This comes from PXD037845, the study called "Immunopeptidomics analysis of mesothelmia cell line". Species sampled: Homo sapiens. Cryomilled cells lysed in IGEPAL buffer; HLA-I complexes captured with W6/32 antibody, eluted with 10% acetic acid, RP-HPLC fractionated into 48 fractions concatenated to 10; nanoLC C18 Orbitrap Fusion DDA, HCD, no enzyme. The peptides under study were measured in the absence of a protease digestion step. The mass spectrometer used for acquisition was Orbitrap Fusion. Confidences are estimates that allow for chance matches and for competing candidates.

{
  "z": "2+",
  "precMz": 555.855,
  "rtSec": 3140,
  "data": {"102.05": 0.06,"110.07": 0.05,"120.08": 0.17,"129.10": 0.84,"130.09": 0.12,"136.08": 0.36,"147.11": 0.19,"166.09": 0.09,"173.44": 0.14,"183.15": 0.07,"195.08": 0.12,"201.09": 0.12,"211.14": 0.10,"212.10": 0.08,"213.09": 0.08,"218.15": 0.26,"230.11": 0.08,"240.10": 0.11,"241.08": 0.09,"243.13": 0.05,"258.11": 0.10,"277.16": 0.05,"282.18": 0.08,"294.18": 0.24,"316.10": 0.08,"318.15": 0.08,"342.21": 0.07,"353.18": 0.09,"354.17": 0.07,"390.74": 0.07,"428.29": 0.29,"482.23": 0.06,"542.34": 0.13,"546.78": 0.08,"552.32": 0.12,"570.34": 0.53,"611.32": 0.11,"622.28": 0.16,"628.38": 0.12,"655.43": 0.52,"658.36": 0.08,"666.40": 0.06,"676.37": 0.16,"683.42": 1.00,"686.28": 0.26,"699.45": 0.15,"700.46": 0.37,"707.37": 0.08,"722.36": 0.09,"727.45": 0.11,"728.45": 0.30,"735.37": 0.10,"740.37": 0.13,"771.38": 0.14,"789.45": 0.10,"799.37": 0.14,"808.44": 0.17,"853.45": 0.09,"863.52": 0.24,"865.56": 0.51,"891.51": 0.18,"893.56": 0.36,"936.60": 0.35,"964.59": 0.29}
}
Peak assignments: 147.11 = y1, 218.15 = y2, 428.29 = y4, 570.34 = b5, 683.42 = b6, 342.21 = b6^2, 390.74 = b7^2, 893.56 = b8, 964.59 = b9, 129.10 = y1-H2O, 130.09 = y1-NH3, 552.32 = b5-H2O, 277.16 = b5-NH3^2, 666.40 = b6-NH3, 542.34 = a5, 655.43 = a6, 865.56 = a8, 936.60 = a9, 282.18 = PLA internal
Top hit: RVINSIPLAK (prob. 99%)
Modified residues: none | Elemental formula: C50H91N15O13 | Monoisotopic mass: 1109.6921 Da | Explained intensity: 50% | Bonds covered: 5 of 9 | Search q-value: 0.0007 | Protein: Centrosomal protein of 57 kDa (CEP57, Q86XR8) | Residues: 325-334 | Species: Homo sapiens